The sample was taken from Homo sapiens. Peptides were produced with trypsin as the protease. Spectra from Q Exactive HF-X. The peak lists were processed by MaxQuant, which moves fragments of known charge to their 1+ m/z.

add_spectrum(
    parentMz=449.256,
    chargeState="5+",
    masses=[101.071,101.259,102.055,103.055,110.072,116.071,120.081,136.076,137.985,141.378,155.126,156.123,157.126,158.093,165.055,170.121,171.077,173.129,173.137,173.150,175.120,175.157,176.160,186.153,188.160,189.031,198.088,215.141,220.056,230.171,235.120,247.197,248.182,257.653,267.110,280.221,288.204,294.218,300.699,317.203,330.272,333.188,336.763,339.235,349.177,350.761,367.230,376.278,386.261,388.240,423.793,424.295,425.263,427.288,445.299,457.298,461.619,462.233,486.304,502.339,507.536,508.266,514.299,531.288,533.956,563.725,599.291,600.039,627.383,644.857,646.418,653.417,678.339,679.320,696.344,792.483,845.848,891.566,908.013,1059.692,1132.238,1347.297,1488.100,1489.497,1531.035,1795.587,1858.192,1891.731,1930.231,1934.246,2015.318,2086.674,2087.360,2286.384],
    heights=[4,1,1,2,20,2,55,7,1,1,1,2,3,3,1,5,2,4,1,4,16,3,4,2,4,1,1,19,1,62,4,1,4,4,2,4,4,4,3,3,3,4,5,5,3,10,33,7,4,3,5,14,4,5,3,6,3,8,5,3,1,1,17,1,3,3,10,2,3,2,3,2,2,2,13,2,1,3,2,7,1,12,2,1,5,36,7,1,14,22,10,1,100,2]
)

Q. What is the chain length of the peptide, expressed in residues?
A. A total of 15 residues.

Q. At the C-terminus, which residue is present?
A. Residue: arginine (R).

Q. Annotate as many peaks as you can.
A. [(175.120, "y1"), (333.188, "y3"), (462.233, "y4"), (599.291, "y5"), (696.344, "y6"), (367.230, "b1"), (514.299, "b2"), (257.653, "b2^2+"), (627.383, "b3"), (158.093, "y1-NH3"), (678.339, "y6-H2O"), (679.320, "y6-NH3"), (339.235, "a1"), (486.304, "a2"), (101.071, "Imm-Q"), (102.055, "Imm-E"), (110.072, "Imm-H"), (120.081, "Imm-F"), (230.171, "cleaved tag")]

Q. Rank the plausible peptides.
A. [+229.1629]-HFIQSLSK[+229.1629]FPHESAR
Conf.: almost certain, 99%

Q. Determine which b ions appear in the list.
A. b1, b2 and b3.

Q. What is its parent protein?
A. Superkiller complex protein 3 (SKIC3, Q6PGP7), residues 207 to 221.

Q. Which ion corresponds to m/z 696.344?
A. m/z 696.344 is labelled y6, which refers to the last 6 residues (PHESAR), charge 1+.